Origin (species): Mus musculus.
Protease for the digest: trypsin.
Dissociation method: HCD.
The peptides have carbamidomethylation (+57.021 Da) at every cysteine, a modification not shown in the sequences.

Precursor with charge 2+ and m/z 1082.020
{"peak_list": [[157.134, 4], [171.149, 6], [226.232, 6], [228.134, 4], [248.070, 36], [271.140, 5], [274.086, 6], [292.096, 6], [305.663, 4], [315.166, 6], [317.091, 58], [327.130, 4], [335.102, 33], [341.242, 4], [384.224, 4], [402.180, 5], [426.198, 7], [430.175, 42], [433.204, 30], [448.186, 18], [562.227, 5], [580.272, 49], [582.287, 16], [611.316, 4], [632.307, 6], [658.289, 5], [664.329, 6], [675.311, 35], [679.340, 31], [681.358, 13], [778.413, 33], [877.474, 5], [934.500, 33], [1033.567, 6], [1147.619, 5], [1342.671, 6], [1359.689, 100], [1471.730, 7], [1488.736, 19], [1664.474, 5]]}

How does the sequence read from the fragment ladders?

From precursor m/z 1082.020 and charge 2+, the neutral mass comes to 2162.025 Da.

From a start of water plus a proton (19.018), the y ions read from the C-terminal end:
y ion 433.204: +414.186 = a gap (residues unknown)
y ion 580.272: +147.068 = F
y ion 679.340: +99.068 = V
y ion 778.413: +99.073 = V
y ion 877.474: +99.061 = V
y ion 934.500: +57.026 = G
y ion 1033.567: +99.067 = V
y ion 1147.619: +114.052 = N
y ion 1359.689: +212.070 = a gap that fits D + P (order open)
y ion 1488.736: +129.047 = E
Last y ion to MH+: 674.30 = a gap (residues unknown)

The b ladder begins at 1.007 (a proton) and is read from the N-terminus:
b2 248.070: +247.063 = a gap that fits C(+57.02) + S (order open)
b3 335.102: +87.032 = S
b4 448.186: +113.084 = L/I
b5 562.227: +114.041 = N
b6 675.311: +113.084 = L/I

Sequence with mass gaps: <gap 247.063>SLNLE<gap 212.070>NVGVVVF<gap 414.186>. Each L may be isoleucine.

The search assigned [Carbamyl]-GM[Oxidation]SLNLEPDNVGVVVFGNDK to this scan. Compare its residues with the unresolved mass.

247.063 Da is [Carbamyl]-GM[Oxidation], whose residues add up to 247.063.
212.070 Da is PD, whose residues add up to 212.080.
414.186 Da is GNDK, whose residues add up to 414.186.
Peptide mass: 2162.031 Da (calculated).

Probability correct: 0.90
Annotation: y4 433.20 | y5 580.27 | y6 679.34 | y7 778.41 | y8 877.47 | y9 934.50 | y10 1033.57 | y11 1147.62 | y13 1359.69 | y14 1488.74 | b2 248.07 | b3 335.10 | b4 448.19 | b5 562.23 | b6 675.31 | y13-NH3 1342.67 | b3-H2O 317.09 | b4-H2O 430.18 | b6-CH4SO 611.32 | b6-NH3 658.29 | int(LN) 228.13 | int(NVG) 271.14 | int(SLN) 315.17 | int(PDN) 327.13 | int(PDNV) 426.20 | int(PDNVGV) 582.29